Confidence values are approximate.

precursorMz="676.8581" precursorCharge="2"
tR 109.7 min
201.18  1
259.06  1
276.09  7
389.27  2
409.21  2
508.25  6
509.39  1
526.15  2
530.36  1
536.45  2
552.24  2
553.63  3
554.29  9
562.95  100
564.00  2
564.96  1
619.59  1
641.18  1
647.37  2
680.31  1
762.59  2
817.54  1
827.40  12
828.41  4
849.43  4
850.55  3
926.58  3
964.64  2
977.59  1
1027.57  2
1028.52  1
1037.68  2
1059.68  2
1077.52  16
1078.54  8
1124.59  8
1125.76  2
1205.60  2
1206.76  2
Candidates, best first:
- DLPTVYQFIKE, probability 99%
Mods: none; Formula: C64H97N13O19; Precursor mass error: -0.5 ppm; Explained intensity: 82%; Cleavages seen: 6 of 10; Source protein: N-acetyltransferase ats1 (ats1, P79081); Position in protein: 13-23; Measured neutral mass: 1351.702 Da
Peaks accounted for:
- y9 2+, 562.95
- b9, 1077.52
- y6, 827.40
- y9-H2O 2+ or y9-NH3 2+, 554.29
- b9 iso1, 1078.54
- y9, 1124.59
- y2, 276.09
- b5-H2O, 508.25
- y6 iso1, 828.41
- y7, 926.58
- y4, 536.45
- y9 iso1, 1125.76
- b5, 526.15
- y3, 389.27
- b5-H2O iso1, 509.39

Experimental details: Sample source (organism): Schizosaccharomyces pombe OY26. Conditions of this sample: strain: oy26; material: whole cell lysate; extract: in-gel digest with GluC. Proteins were proteolysed with Glu-C. Data were collected with CID fragmentation on LTQ Orbitrap Elite. Low-resolution MS/MS; allow 0.5 m/z on fragment masses.